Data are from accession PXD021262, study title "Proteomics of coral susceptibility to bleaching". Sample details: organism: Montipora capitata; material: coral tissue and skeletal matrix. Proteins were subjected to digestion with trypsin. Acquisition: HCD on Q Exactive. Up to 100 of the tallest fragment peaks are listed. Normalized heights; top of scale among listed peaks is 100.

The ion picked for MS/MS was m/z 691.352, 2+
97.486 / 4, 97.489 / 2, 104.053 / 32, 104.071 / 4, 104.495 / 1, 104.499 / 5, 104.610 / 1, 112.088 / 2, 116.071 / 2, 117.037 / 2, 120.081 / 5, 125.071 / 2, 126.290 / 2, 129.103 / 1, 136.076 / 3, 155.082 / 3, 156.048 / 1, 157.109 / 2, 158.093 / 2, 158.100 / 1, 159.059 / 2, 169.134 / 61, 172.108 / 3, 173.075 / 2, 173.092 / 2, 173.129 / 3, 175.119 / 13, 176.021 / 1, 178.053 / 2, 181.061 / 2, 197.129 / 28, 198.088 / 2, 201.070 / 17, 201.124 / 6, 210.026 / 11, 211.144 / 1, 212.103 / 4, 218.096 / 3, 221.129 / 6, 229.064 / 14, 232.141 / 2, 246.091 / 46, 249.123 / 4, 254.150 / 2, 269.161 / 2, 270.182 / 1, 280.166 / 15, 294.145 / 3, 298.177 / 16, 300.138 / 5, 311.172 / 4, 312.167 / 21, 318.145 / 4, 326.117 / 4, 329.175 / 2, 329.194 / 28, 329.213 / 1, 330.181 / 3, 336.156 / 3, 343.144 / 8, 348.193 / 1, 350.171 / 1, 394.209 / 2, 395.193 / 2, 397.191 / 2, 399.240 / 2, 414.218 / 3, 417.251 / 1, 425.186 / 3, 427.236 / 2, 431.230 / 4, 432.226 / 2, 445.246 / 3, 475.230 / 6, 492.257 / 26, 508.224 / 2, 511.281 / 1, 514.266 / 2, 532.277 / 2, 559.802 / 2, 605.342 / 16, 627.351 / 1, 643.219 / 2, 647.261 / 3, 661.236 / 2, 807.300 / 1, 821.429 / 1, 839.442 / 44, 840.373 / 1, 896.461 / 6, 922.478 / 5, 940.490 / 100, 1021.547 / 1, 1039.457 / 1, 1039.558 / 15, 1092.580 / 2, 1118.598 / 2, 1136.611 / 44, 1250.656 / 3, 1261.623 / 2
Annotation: 175.119 (y1), 232.141 (y2), 329.194 (y3), 492.257 (y4), 839.442 (y7), 940.490 (y8), 1039.558 (y9), 1136.611 (y10), 1250.656 (y11), 246.091 (b2), 343.144 (b3), 157.109 (y1-H2O), 158.093 (y1-NH3), 312.167 (y3-NH3), 475.230 (y4-NH3), 821.429 (y7-H2O), 922.478 (y8-H2O), 1021.547 (y9-H2O), 511.281 (y9-H2O 2+), 1118.598 (y10-H2O), 559.802 (y10-H2O 2+), 229.064 (b2-NH3), 326.117 (b3-NH3), 425.186 (b4-NH3), 218.096 (a2), 155.082 (internal PG), 169.134 (internal PV-CO), 173.129 (internal VT-CO), 197.129 (internal PV), 201.124 (internal VT), 212.103 (internal NP), 221.129 (internal TF-CO), 249.123 (internal TF), 280.166 (internal PVT-H2O), 298.177 (internal PVT), 311.172 (internal NPV), 318.145 (internal YPG), 330.181 (internal VTF-H2O), 348.193 (internal VTF), 350.171 (internal TFT), 445.246 (internal PVTF), 104.053 (imm M), 112.088 (imm R-NH3), 120.081 (imm F), 136.076 (imm Y)
Candidate: MNPVTFTVYPGR
Reliability: 0.99
Mods: none | Intensity explained: 79% | Precursor neutral mass: 1380.689 Da | Order not fixed by the main ion series: F6-V8